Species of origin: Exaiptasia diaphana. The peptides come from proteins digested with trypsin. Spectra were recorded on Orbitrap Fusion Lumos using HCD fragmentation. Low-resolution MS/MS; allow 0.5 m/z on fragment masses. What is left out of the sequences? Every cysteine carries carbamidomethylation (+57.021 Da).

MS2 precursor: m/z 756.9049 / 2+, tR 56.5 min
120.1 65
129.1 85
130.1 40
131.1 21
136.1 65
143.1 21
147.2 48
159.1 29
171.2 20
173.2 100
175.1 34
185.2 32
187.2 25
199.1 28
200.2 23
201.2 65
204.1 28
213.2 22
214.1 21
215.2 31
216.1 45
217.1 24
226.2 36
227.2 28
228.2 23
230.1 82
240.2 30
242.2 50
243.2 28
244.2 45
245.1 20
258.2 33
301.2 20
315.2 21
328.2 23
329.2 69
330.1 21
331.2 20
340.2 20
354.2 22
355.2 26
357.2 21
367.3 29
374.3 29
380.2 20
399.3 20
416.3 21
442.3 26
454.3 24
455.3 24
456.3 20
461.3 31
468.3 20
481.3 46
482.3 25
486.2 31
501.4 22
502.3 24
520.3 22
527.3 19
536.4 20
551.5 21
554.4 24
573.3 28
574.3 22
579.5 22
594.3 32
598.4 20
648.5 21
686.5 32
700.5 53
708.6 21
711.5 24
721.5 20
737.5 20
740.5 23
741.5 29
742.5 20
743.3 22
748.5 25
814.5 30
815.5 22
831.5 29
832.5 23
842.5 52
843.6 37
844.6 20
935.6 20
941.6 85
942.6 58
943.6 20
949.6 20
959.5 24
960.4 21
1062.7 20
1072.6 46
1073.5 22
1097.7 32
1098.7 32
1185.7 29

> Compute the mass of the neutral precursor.
Evaluating 2 × (m/z − 1.00728) gives 1511.795 Da.

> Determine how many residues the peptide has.
14 residues.

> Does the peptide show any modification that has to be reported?
No.

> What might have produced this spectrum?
{"SLNTGVVTFINYGK": "99%"}

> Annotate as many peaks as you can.
120.1 (immonium F); 129.1 (y1-H2O); 136.1 (immonium Y); 147.2 (y1); 173.2 (a2); 187.2 (y2-NH3); 201.2 (b2); 204.1 (y2); 315.2 (b3); 367.3 (y3); 399.3 (b4-NH3); 416.3 (b4); 455.3 (b5-H2O); 481.3 (y4); 554.4 (b6-H2O); 594.3 (y5); 741.5 (y6); 842.5 (y7); 941.6 (y8); 942.6 (y8 13C); 1097.7 (y10)

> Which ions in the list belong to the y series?
y1, y2, y3, y4, y5, y6, y7, y8 and y10.